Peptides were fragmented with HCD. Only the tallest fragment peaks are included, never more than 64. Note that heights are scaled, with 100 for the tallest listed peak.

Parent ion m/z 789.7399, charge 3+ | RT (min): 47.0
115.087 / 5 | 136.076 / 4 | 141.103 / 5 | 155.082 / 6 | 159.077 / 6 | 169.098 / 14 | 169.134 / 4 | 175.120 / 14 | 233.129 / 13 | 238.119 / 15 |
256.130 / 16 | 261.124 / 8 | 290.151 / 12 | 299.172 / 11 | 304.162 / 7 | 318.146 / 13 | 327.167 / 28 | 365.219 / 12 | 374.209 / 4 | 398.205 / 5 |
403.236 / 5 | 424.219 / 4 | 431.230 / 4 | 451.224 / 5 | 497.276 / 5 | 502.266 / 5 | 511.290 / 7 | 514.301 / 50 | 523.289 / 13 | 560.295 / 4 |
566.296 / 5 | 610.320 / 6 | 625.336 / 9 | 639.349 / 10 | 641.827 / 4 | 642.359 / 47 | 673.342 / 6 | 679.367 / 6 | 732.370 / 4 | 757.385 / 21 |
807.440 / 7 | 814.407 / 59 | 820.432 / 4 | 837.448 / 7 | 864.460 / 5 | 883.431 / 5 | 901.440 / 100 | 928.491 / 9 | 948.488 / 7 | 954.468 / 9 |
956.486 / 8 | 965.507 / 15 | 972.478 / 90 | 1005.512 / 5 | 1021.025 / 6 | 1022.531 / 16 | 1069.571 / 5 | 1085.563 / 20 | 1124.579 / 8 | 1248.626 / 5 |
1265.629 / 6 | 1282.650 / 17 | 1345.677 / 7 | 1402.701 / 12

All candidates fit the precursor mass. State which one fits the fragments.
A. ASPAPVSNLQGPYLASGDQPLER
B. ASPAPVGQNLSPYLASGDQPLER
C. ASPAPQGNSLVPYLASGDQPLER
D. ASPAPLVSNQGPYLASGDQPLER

A. In terms of matched b and y ions, the counts are 25 for A, 21 for B, 20 for C and 23 for D.

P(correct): 99%
Peak assignments:
901.440  y(8)
972.478  y(9)
814.407  y(7)
514.301  y(4)
642.359  y(5)
327.167  b(4)
757.385  y(6)
1085.563  y(10)
1282.650  b(13)
1022.531  b(11)
256.130  b(3)
238.119  b(3)-H2O
965.507  b(10)
169.098  internal PA
175.120  y(1)
523.289  b(6)
233.129  internal PY-CO
318.146  internal GPY
1402.701  y(13)
365.219  internal PAPV
299.172  a(4)
639.349  internal PVSNLQ
954.468  y(9)-H2O
625.336  y(5)-NH3
261.124  internal PY
511.290  internal PVSNL
837.448  b(9)
1345.677  y(12)
948.488  b(10)-NH3
304.162  y(2)
155.082  internal GP
1265.629  b(13)-NH3
673.342  y(12)++
610.320  b(7)
1021.025  y(19)++
159.077  b(2)
1248.626  y(11)
141.103  internal PA-CO
1005.512  b(11)-NH3
883.431  y(8)-H2O
398.205  internal PVSN
497.276  y(4)-NH3
451.224  y(8)++
566.296  internal PAPVSN
136.076  immonium Y
431.230  internal GPYL
374.209  internal PYL
424.219  b(5)